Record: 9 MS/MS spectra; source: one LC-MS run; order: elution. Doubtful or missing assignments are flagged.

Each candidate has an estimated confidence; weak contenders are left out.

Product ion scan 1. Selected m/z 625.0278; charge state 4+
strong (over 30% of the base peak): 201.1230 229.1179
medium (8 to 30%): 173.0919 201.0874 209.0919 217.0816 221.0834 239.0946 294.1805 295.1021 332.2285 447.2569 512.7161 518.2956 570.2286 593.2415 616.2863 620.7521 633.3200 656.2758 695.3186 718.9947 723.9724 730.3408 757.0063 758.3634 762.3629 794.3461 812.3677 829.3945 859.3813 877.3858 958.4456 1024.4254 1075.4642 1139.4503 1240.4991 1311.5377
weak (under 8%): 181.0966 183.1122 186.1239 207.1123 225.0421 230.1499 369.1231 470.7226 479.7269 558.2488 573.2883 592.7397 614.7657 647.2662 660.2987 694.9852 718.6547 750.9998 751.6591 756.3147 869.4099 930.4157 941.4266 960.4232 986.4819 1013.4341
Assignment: VEVTKDEGQAEATN(+0.98)M(+15.99)DEDADGKK [0.99]
Identified fragments:
- int(AT), 173.0919
- int(GK), 186.1239
- int(AE), 201.0874
- a2, 201.1230
- int(TN(+0.98)), 217.0816
- b2, 229.1179
- int(TK), 230.1499
- y3, 332.2285
- y4, 447.2569
- y9++, 512.7161
- y5, 518.2956
- y10++, 570.2286
- y6-NH3, 616.2863
- y11++, 620.7521
- y6, 633.3200
- y12-H2O++, 647.2662
- y12++, 656.2758
- y20+++, 723.9724
- y14++, 756.3147
- y21+++, 757.0063
- y7, 762.3629
- y8-H2O, 859.3813
- y8, 877.3858
- y9-CH4SO, 960.4232
- b9, 986.4819
- y9, 1024.4254
- y10, 1139.4503
- y11, 1240.4991
- y12, 1311.5377

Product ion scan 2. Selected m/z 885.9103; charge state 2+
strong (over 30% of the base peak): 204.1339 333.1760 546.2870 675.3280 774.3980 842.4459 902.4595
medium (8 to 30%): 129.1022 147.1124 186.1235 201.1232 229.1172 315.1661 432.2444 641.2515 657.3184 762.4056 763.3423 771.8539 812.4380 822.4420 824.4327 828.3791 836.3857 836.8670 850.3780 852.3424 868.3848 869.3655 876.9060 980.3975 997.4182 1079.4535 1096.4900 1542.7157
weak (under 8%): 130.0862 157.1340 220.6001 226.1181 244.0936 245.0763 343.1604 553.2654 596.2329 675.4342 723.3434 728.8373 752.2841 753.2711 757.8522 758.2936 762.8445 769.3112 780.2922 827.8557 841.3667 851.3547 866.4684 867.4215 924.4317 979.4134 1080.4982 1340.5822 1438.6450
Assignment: VENGDEN(-17.03)KQVENVEGK [0.45]; else VEN(-17.03)GDENKQVENVEGK [0.10]; else VENGDENKQ(-17.03)VENVEGK [0.10]; else another sequence or form [0.35]
Same sequence; the site is what is uncertain.
Identified fragments, assuming the first:
- y1-H2O, 129.1022
- y1-NH3, 130.0862
- y1, 147.1124
- y2-H2O, 186.1235
- a2, 201.1232
- y2, 204.1339
- int(N(-17.03)K), 226.1181
- b2, 229.1172
- int(EN), 244.0936
- int(DE), 245.0763
- a3, 315.1661
- y3, 333.1760
- b3, 343.1604
- y4, 432.2444
- y5, 546.2870
- y6-H2O, 657.3184
- y6, 675.3280
- y14-H2O++, 762.8445
- y14-NH3++, 763.3423
- y14++, 771.8539
- y7, 774.3980
- y15-NH3++, 827.8557
- a8, 841.3667
- b8-H2O, 851.3547
- b8-NH3, 852.3424
- b8, 869.3655
- parent-H2O++, 876.9060
- y8, 902.4595
- b9-H2O, 979.4134
- b9-NH3, 980.3975
- b9, 997.4182
- b10-NH3, 1079.4535
- b10, 1096.4900
- b13, 1438.6450

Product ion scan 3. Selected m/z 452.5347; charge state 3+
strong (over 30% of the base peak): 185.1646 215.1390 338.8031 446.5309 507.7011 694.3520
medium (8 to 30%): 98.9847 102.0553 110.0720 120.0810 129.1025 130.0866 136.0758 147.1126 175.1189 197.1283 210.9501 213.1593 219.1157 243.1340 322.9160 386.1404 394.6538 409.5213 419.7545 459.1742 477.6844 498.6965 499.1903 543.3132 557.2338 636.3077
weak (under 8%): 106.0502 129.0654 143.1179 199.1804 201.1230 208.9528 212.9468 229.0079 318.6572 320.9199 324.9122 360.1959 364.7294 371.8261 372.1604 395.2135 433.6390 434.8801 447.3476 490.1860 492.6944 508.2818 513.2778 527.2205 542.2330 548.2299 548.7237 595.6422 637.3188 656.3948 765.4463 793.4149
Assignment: EIVPENPNSYR with a calcium ion in place of two protons (+37.947 Da) (unlocalised) [0.90]
Identified fragments:
- a1, 102.0553
- imm(Y), 136.0758
- y1, 175.1189
- int(IV-CO), 185.1646
- int(VP), 197.1283
- int(IV), 213.1593
- a2, 215.1390
- b2, 243.1340
- y5++, 318.6572
- y8+++, 338.8031
- y9+++, 371.8261
- y9+++ 13C, 372.1604
- y10+++, 409.5213
- parent-H2O+++, 446.5309
- y7++, 459.1742
- y8-H2O++, 498.6965
- y8-NH3++, 499.1903
- y8++, 507.7011
- y9-H2O++, 548.2299
- y9-NH3++, 548.7237
- y9++, 557.2338
- y5, 636.3077

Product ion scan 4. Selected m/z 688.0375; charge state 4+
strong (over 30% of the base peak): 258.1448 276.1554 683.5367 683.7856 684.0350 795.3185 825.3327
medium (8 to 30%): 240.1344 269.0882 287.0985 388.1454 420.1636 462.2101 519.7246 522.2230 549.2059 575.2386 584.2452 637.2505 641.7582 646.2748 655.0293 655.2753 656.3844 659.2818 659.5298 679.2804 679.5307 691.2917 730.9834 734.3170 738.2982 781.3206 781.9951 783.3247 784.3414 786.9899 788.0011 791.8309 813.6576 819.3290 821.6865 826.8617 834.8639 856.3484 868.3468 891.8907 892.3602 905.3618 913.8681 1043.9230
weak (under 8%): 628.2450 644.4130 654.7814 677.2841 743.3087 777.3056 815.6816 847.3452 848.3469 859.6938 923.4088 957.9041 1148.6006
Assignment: DGNTGDIKEEGTLVDEDKGTDMDEK and a calcium ion in place of two protons (+37.947 Da), position not fixed by the fragments [0.90]
Identified fragments:
- y2-H2O, 258.1448
- b3-H2O, 269.0882
- y2, 276.1554
- b3, 287.0985
- b4, 388.1454
- y8++, 462.2101
- y9++, 519.7246
- y4, 522.2230
- b10++, 549.2059
- y10-H2O++, 575.2386
- y10++, 584.2452
- b12++, 628.2450
- y5, 637.2505
- y11++, 641.7582
- y24++++, 659.2818
- y24++++ 13C, 659.5298
- parent-H2O++++, 683.5367
- parent-NH3++++, 683.7856
- parent-NH3++++ 13C, 684.0350
- y12++, 691.2917
- b14++, 734.3170
- y6, 738.2982
- b21+++, 743.3087
- y7-H2O, 777.3056
- b15-NH3++, 783.3247
- b8-NH3, 784.3414
- b22+++, 786.9899
- y21+++, 788.0011
- b15++, 791.8309
- y7, 795.3185
- y22+++, 821.6865
- b23+++, 825.3327
- y15++, 826.8617
- b16-H2O++, 847.3452
- b16++, 856.3484
- y23+++, 859.6938
- b24+++, 868.3468
- b17++, 913.8681
- y8, 923.4088

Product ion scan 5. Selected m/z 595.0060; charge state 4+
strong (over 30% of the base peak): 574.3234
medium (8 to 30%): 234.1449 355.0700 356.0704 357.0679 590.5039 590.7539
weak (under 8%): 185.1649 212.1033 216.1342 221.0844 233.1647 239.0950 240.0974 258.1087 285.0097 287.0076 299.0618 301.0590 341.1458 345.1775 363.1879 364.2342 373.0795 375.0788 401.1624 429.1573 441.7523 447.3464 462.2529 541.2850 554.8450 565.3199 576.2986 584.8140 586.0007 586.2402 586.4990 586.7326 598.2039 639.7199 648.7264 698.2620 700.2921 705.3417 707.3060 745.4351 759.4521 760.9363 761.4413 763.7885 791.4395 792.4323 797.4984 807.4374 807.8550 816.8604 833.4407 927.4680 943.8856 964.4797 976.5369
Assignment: EQTDDGVSVEDTVMKENVESK and a calcium ion in place of two protons (+37.947 Da), position not fixed by the fragments [0.40]; else another sequence or form [0.60]
Identified fragments:
- y2-H2O, 216.1342
- y2, 234.1449
- b2-H2O, 240.0974
- b2, 258.1087
- b3-H2O, 341.1458
- y3-H2O, 345.1775
- y3, 363.1879
- y4, 462.2529
- y5, 576.2986
- parent-H2O++++, 590.5039
- parent-NH3++++, 590.7539
- y6, 705.3417
- y19+++, 707.3060
- y14-H2O++, 807.8550
- y14++, 816.8604
- y7, 833.4407
- y8, 964.4797

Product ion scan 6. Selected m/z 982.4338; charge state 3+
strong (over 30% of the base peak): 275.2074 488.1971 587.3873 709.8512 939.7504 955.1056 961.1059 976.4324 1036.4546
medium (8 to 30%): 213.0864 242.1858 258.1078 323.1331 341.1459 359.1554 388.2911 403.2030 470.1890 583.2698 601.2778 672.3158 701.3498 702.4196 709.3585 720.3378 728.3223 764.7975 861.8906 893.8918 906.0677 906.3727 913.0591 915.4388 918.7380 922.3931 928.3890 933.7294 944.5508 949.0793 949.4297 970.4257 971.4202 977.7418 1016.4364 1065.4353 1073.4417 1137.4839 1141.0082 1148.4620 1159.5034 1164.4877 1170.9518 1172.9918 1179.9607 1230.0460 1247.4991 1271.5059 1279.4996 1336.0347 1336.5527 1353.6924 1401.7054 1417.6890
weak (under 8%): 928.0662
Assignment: ETQELAKDEDMAEPDNM(+15.99)EIDAQIKK, carrying a potassium ion in place of a proton (+37.956 Da) at an undetermined site [0.60]; else ETQELAKDEDM(+15.99)AEPDNMEIDAQIKK with a potassium ion in place of a proton (+37.956 Da); the site is not settled [0.30]; else another sequence or form [0.10]
Same sequence; the site is what is uncertain.
Identified fragments, assuming the first:
- b2-H2O, 213.0864
- int(IK), 242.1858
- int(QE), 258.1078
- y2, 275.2074
- b3-H2O, 341.1459
- b3, 359.1554
- y3, 388.2911
- b4-H2O, 470.1890
- b4, 488.1971
- b5-H2O, 583.2698
- y5, 587.3873
- b5, 601.2778
- b6, 672.3158
- y6, 702.4196
- y12++, 709.3585
- b13++, 764.7975
- y15-CH4SO++, 861.8906
- y15++, 893.8918
- b8, 915.4388
- y8, 944.5508
- parent-H2O+++, 976.4324
- y18++, 1073.4417
- y19++, 1137.4839
- y20-CH4SO++, 1141.0082
- b10, 1159.5034
- y20-NH3++, 1164.4877
- b20-H2O++, 1170.9518
- y20++, 1172.9918
- b20++, 1179.9607
- b22++, 1279.4996
- b23++, 1336.0347
- y12-CH4SO, 1353.6924
- y12, 1417.6890

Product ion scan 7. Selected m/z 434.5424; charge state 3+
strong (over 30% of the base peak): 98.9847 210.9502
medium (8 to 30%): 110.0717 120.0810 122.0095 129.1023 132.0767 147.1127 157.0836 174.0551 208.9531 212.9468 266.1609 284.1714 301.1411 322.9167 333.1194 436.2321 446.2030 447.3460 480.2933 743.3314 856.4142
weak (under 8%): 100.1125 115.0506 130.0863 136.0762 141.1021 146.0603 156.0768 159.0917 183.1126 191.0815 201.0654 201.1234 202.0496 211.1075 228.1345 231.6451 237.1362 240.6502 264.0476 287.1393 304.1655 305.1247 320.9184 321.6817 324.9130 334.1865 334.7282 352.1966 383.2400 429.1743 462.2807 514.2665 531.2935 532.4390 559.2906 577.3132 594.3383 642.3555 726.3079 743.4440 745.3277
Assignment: INW[+31.9898]IC[+45.9877]NPVHK [0.40]; else another sequence or form [0.60]
Identified fragments:
- imm(H), 110.0717
- y1-H2O, 129.1023
- y1-NH3, 130.0863
- y1, 147.1127
- imm(W), 159.0917
- b2-NH3, 211.1075
- b2, 228.1345
- y4++, 240.6502
- y2-H2O, 266.1609
- y2, 284.1714
- int(PVH), 334.1865
- y3, 383.2400
- b3-NH3, 429.1743
- b3, 446.2030
- y4-H2O, 462.2807
- y4, 480.2933
- a4, 531.2935
- b4, 559.2906
- y5-NH3, 577.3132
- y5, 594.3383
- y6-NH3, 726.3079
- y6, 743.3314
- y7, 856.4142

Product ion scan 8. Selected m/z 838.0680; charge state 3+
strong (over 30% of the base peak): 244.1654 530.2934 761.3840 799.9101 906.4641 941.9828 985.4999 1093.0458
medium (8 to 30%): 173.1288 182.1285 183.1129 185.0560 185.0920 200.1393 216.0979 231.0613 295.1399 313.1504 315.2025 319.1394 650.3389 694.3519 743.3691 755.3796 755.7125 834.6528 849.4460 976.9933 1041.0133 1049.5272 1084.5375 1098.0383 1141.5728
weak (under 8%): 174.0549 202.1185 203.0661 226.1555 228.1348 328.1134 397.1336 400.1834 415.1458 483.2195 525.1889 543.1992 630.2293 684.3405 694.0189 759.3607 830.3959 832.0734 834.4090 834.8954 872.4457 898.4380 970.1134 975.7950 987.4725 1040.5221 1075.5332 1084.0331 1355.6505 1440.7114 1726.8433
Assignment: unassigned

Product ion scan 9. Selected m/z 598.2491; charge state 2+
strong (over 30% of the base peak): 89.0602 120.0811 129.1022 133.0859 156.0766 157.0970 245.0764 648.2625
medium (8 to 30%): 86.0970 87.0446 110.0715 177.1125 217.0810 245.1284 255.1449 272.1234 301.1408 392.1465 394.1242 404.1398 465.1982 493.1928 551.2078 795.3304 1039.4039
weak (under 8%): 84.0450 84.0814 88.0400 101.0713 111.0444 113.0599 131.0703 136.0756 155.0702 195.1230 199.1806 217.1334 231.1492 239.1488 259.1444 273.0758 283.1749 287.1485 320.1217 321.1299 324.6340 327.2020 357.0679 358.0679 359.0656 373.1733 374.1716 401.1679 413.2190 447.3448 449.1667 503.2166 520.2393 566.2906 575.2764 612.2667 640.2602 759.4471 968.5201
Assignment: GVDEFPFC[+45.9877]VH [0.90]
Identified fragments:
- imm(E-H2O), 84.0450
- imm(D), 88.0400
- imm(H), 110.0715
- imm(F), 120.0811
- a2, 129.1022
- y1, 156.0766
- b2, 157.0970
- int(DE-CO), 217.0810
- int(FP-CO), 217.1334
- int(DE), 245.0764
- int(FP), 245.1284
- y2, 255.1449
- b3, 272.1234
- y5++, 324.6340
- a4, 373.1733
- int(EFP), 374.1716
- int(DEF), 392.1465
- int(PFC[+45.9877]), 394.1242
- b4, 401.1679
- y3, 404.1398
- int(PFC[+45.9877]V), 493.1928
- y4, 551.2078
- y5, 648.2625
- y6, 795.3304
- y8, 1039.4039

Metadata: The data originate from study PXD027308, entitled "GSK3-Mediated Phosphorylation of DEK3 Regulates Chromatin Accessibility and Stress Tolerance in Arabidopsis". Taxonomy: Arabidopsis thaliana. Experimental condition: material: seedling nuclei; time: 10 days old; genotype: DEK3 T313A-GFP (phospho-null); treatment: GFP immunoprecipitation; extract: anti-GFP pull-down of cross-linked nuclear extract. Digestion of the proteins employed trypsin. Acquisition details: instrument Q Exactive, fragmentation HCD.